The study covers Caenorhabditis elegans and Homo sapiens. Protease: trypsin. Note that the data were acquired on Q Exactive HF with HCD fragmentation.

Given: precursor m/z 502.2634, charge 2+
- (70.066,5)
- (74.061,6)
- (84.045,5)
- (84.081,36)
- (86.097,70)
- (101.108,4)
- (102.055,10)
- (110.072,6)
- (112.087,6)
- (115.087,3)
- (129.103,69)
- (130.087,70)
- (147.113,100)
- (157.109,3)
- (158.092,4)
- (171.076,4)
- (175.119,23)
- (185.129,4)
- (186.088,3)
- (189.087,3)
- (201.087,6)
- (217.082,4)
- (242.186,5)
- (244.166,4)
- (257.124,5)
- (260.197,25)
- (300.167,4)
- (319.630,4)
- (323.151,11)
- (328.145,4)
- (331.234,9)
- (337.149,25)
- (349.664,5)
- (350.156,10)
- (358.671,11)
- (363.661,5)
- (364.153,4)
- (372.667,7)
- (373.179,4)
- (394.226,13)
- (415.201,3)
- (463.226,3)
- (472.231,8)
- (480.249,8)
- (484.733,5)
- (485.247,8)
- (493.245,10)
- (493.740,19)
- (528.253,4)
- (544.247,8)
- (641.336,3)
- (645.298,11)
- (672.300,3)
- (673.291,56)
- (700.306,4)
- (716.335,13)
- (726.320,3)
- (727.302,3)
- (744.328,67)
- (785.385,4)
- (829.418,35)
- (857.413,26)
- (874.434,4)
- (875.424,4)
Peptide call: TN(deam)RGNEALK
Estimated probability: 98%
Modified residues: deamidation on N2
Monoisotopic mass: 1002.5094 Da
Precursor mass error: +2.8 ppm
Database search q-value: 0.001
From protein: Large ribosomal subunit protein uL13 (rpl-13A, Q27389)
Protein positions: 93-101
Neutral mass: 1002.512 Da
Peak assignments: a1+ (74.061); imm. E-H2O (84.045); imm. K-NH3 (84.081); imm. L/I (86.097); imm. K (101.108); imm. E (102.055); imm. R-NH3 (112.087); y1-H2O+ (129.103); y1-NH3+ (130.087); y1+ (147.113); internal AL (185.129); a2+ (189.087); internal EA (201.087); b2+ (217.082); y2-H2O+ (242.186); y2+ (260.197); b6-H2O++ (328.145); y3+ (331.234); b6++ (337.149); b7-H2O++ (363.661); b7-NH3++ (364.153); b7++ (372.667); y7++ (394.226); b5+ (544.247); a6+ (645.298); b6+ (673.291); a7+ (716.335); b7-H2O+ (726.320); b7-NH3+ (727.302); b7+ (744.328); a8+ (829.418); b8+ (857.413)